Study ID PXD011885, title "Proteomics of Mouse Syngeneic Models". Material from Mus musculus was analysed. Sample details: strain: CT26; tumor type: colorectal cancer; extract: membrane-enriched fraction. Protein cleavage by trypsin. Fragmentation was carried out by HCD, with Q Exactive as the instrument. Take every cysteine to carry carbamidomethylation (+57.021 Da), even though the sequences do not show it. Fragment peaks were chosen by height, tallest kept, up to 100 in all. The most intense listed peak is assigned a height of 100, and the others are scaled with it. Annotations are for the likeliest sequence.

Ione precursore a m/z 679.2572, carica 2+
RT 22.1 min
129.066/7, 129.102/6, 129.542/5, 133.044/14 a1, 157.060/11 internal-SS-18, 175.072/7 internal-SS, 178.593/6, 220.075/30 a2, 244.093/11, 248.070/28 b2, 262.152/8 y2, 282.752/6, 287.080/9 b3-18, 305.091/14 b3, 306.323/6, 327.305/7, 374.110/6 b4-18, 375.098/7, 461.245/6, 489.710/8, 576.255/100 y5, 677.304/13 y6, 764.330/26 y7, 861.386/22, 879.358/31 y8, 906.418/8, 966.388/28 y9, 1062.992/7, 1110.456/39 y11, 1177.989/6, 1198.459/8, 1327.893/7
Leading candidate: CSGSSDSTPGCSR [confident]
Chemical formula: C48H80N18O24S2
Calculated mass: 1356.5034 Da
Precursor mass error: -2.6 ppm
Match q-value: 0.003
Order not fixed by the main ion series: C1-S2, P9-C11, S12-R13